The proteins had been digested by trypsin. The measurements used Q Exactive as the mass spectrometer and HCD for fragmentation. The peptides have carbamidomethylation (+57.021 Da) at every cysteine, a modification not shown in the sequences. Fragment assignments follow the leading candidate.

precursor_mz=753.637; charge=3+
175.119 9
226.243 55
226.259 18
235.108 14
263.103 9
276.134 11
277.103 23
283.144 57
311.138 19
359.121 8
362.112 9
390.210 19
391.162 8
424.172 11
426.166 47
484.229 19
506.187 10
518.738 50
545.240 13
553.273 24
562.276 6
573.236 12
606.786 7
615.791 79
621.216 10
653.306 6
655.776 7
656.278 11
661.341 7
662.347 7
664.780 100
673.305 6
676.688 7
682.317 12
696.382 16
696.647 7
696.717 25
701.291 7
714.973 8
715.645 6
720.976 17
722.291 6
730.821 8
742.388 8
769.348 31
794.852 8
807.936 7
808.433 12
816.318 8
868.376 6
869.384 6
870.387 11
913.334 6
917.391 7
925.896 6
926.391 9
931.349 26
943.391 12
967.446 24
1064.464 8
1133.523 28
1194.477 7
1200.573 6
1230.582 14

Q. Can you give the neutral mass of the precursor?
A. 2257.889 Da, i.e. (m/z − 1.00728) × 3.

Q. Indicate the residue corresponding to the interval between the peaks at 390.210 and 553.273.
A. Spacing 163.063 -> tyrosine (Y), residue mass 163.063.

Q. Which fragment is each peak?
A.
y1: 175.119
y4: 390.210
y5: 553.273
y6: 682.317
y7: 769.348
y8: 870.387
y9: 967.446
y9(2+): 484.229
y12(2+): 664.780
y13(2+): 722.291
b2: 311.138
b3: 426.166
b4: 573.236
b5: 701.291
b6: 816.318
b7: 931.349
y10-H3PO4(2+): 518.738
y11-H3PO4: 1133.523
y12-H3PO4: 1230.582
y12-H3PO4(2+): 615.791
y12-H2O(2+): 655.776
y13-H3PO4(2+): 673.305
y14-H3PO4(2+): 730.821
y15-H3PO4(2+): 794.852
y16-H3PO4(2+): 868.376
y17-H3PO4(2+): 925.896
b7-H2O: 913.334
b10-H3PO4: 1194.477
a2: 283.144
a4: 545.240
prec-H3PO4(3+): 720.976
internal-DF-CO: 235.108
internal-DF: 263.103
internal-FQ: 276.134
internal-QDD: 359.121
internal-PPS[Phospho]: 362.112
internal-DFQ: 391.162
internal-DFQD: 506.187
y12-H2O(2+) M+1: 656.278
y17-H3PO4(2+) M+1: 926.391

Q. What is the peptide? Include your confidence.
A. FYDFQDDPPS[Phospho]PTSEYGSAR
Confidence: firm